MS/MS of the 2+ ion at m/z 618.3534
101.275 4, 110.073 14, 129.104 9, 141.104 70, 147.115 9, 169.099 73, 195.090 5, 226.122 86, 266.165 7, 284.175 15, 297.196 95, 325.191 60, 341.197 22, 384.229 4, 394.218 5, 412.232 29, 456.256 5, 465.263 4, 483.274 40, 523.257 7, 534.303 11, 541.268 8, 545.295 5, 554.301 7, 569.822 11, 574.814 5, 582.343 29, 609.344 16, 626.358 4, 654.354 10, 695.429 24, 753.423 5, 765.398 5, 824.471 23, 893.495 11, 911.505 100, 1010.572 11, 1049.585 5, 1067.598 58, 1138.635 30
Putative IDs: {"PAGVSELVAAGHK": "firm"}
Chemical formula: C54H90N16O17
Precursor mass error: +20.4 ppm
Intensity explained: 97%
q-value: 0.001
Protein: Alanine dehydrogenase (ald, A0AAW9JKQ8)
Location: 20-32
Species: Carnobacterium maltaromaticum
Observed mass: 1234.692 Da
Termini: one end was not made by the enzyme
Marked peaks: immonium H 110.073, y1-H2O 129.104, a2 141.104, y1 147.115, b2 169.099, internal GH 195.090, b3 226.122, y2-H2O 266.165, y2 284.175, a4 297.196, b4 325.191, y3 341.197, b5-H2O 394.218, y4 412.232, y9^2+ 456.256, y5 483.274, b6-H2O 523.257, y11^2+ 534.303, b6 541.268, b12^2+ 545.295, y12^2+ 569.822, y6 582.343, precursor-H2O^2+ 609.344, a7 626.358, b7 654.354, y7 695.429, b8 753.423, y8 824.471, y9-H2O 893.495, y9 911.505, y10 1010.572, y11-H2O 1049.585, y11 1067.598, y12 1138.635

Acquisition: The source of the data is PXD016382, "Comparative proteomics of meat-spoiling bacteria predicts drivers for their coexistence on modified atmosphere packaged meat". Cleavage enzyme: trypsin. Instrument: Q Exactive HF-X; fragmentation: HCD.